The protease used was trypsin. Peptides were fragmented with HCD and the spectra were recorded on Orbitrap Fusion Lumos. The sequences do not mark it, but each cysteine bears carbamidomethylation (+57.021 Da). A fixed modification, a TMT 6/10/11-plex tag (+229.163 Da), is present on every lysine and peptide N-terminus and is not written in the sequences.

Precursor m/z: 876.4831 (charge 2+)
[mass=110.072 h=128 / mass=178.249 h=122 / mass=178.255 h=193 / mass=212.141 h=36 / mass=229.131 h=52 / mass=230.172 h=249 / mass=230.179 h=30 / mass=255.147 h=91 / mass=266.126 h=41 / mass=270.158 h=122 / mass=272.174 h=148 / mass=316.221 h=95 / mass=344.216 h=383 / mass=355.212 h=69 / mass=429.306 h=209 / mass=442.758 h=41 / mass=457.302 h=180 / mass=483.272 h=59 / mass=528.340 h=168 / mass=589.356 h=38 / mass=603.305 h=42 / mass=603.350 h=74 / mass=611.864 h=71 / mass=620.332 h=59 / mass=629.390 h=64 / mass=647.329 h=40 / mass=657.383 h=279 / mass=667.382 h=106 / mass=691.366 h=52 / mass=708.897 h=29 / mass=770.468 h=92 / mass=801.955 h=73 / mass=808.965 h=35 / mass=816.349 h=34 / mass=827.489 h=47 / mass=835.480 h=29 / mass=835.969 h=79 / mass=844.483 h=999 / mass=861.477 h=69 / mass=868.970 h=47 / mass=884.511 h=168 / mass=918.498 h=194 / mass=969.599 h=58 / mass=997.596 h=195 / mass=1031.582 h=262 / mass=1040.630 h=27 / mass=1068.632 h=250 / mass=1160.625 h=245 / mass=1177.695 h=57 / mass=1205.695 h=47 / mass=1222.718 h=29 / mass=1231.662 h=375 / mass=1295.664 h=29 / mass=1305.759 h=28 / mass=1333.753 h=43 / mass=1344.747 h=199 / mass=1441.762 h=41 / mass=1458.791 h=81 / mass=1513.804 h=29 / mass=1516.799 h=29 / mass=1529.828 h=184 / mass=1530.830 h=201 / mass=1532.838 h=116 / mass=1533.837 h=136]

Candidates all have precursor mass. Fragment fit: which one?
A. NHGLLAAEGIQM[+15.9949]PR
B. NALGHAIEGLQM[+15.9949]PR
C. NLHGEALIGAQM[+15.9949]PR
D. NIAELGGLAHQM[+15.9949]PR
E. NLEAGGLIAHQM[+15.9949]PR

Candidate D. b and y ions matched: 6 for A, 7 for B, 8 for C, 15 for D and 12 for E.

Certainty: 99%
Labelled peaks:
  110.072 imm. H
  230.172 tag ion
  255.147 y2-NH3
  272.174 y2
  316.221 a1
  344.216 b1
  355.212 y3-CH4SO
  429.306 a2
  457.302 b2
  483.272 y4-CH4SO
  528.340 b3
  603.350 b10++
  620.332 y5-CH4SO
  629.390 a4
  657.383 b4
  667.382 b11++
  691.366 y6-CH4SO
  770.468 b5
  827.489 b6
  844.483 parent-CH4SO++
  861.477 y8-CH4SO
  884.511 b7
  918.498 y9-CH4SO
  969.599 a8
  997.596 b8
  1031.582 y10-CH4SO
  1068.632 b9
  1160.625 y11-CH4SO
  1177.695 a10
  1205.695 b10
  1231.662 y12-CH4SO
  1295.664 y12
  1305.759 a11
  1333.753 b11
  1344.747 y13-CH4SO